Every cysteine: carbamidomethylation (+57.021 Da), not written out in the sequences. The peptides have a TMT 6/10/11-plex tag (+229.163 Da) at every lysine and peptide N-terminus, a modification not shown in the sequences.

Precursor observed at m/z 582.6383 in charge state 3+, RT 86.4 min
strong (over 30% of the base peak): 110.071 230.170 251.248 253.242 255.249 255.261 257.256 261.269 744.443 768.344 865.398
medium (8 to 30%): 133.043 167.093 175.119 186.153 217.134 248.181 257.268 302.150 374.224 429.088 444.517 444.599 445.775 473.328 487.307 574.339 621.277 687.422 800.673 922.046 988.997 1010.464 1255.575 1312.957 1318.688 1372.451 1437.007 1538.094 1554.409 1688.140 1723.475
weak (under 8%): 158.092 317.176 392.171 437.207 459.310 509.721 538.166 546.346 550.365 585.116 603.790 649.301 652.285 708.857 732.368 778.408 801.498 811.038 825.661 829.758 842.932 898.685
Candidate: GSLSLGHPFGATGCR, secure
Elemental formula: C72[13C]4H121N22[15N]O22S
Calculated monoisotopic mass: 1744.8882 Da
Share of listed intensity explained: 37%
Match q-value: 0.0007
Measured neutral mass: 1744.893 Da
Cleavage: one end was not made by the enzyme
Residues the ladder does not order: G1-S2, G10-T12, G13-C14
Fragment matches:
m/z 175.119: y1
m/z 392.171: y3
m/z 621.277: y6
m/z 768.344: y7
m/z 865.398: y8
m/z 374.224: b2
m/z 487.307: b3
m/z 574.339: b4
m/z 687.422: b5
m/z 744.443: b6
m/z 158.092: y1-NH3
m/z 459.310: a3
m/z 546.346: a4
m/z 302.150: internal-PFG
m/z 110.071: imm H
m/z 133.043: imm C(cam)
m/z 230.170: intact tag

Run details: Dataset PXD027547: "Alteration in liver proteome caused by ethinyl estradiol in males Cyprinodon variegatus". The biological material was derived from Cyprinodon variegatus. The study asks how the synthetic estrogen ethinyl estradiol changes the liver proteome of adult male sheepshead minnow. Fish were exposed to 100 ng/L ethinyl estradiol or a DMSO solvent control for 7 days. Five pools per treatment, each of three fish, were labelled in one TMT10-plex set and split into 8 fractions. The enzyme used for digestion was trypsin. Mass spectrometer: LTQ Orbitrap Elite.